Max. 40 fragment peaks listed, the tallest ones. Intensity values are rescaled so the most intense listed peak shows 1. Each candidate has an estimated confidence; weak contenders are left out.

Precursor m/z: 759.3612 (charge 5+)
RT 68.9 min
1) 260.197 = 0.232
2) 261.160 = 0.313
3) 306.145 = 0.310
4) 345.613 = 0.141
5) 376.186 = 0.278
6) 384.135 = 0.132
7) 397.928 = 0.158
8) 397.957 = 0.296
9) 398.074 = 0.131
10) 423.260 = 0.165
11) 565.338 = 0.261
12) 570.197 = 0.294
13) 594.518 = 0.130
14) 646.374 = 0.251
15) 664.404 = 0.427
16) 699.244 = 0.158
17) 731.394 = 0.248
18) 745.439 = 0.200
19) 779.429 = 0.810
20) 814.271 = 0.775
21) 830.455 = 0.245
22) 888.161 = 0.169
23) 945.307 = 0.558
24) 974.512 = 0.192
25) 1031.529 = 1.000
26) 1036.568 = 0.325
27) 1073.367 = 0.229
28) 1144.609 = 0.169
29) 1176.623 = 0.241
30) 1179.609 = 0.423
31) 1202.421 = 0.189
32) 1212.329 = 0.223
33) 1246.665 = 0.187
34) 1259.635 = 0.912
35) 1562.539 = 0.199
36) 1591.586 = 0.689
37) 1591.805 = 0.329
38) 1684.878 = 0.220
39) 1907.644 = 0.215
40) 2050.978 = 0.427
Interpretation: N[Deamidated]ADMHEDMQETAVHTAAAALDKYEIEKDVAAYIK (high, 85%)
Mods: deamidation on N1
Molecular formula: C163H254N42O58S2
Calculated mass: 3791.7659 Da
Bonds covered: 13 of 33
Organism: Schistosoma mansoni
Neutral mass: 3791.770 Da
Order not shown by the fragments: N1-H5, T11-L20, D21-I25, E26-K27, I33-K34
Annotated peaks: y2 (260.197); y3 (423.260); y5 (565.338); y6 (664.404); y7 (779.429); y9 (1036.568); y14 (1684.878); b5 (570.197); b6 (699.244); b7 (814.271); b8 (945.307); b9 (1073.367); b10 (1202.421); AAY internal (306.145); DMH internal (384.135)

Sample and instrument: Biological source: Schistosoma mansoni. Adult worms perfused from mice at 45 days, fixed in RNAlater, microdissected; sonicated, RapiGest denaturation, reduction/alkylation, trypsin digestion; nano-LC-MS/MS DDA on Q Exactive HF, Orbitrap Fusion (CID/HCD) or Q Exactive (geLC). Conditions of this sample: material: esophageal fragment; time: adult, 45 days after mouse infection. The digesting enzyme was trypsin.